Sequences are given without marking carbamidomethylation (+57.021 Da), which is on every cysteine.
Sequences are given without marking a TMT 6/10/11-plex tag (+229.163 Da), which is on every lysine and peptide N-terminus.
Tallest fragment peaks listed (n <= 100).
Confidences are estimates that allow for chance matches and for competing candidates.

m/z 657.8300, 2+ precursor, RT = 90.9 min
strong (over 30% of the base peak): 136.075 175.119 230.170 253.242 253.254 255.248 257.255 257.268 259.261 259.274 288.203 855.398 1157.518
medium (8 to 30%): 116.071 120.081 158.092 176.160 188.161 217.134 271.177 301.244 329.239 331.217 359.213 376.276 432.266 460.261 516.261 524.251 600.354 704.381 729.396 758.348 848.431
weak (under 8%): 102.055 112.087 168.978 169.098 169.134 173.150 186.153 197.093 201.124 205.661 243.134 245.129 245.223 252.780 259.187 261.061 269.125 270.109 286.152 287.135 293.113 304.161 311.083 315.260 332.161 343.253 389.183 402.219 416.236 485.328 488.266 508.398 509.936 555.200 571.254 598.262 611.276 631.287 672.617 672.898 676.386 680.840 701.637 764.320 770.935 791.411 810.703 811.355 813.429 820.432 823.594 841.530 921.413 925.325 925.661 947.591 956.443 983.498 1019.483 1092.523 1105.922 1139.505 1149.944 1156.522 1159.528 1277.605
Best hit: ETPFSGYER
Assignment confidence: 0.99
Mods: only the fixed ones
Molecular formula: C56[13C]4H88N13[15N]O19
Theoretical neutral mass: 1313.6455 Da
Error: -0.0 ppm
Explained intensity: 30%
Source protein: VWFD domain-containing protein (MGAL_10B092382A, A0A8B6HNF8)
Position in protein: 1359-1367
Neutral mass: 1313.645 Da
Termini: one end was not made by the enzyme
Residues the ladder does not order: none
Annotated peaks: 175.119 -> y1+, 304.161 -> y2+, 524.251 -> y4+, 611.276 -> y5+, 758.348 -> y6+, 855.398 -> y7+, 956.443 -> y8+, 359.213 -> b1+, 460.261 -> b2+, 704.381 -> b4+, 791.411 -> b5+, 848.431 -> b6+, 158.092 -> y1-NH3+, 286.152 -> y2-H2O+, 287.135 -> y2-NH3+, 331.217 -> a1+, 432.266 -> a2+, 676.386 -> a4+, 332.161 -> int PFS, 389.183 -> int PFSG, 102.055 -> E immonium, 112.087 -> R-NH3 immonium, 120.081 -> F immonium, 136.075 -> Y immonium, 230.170 -> whole tag

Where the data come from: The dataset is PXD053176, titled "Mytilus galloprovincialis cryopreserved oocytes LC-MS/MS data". This one is from Mytilus galloprovincialis. The peptides result from digestion with trypsin. Acquisition was done on LTQ Orbitrap Elite.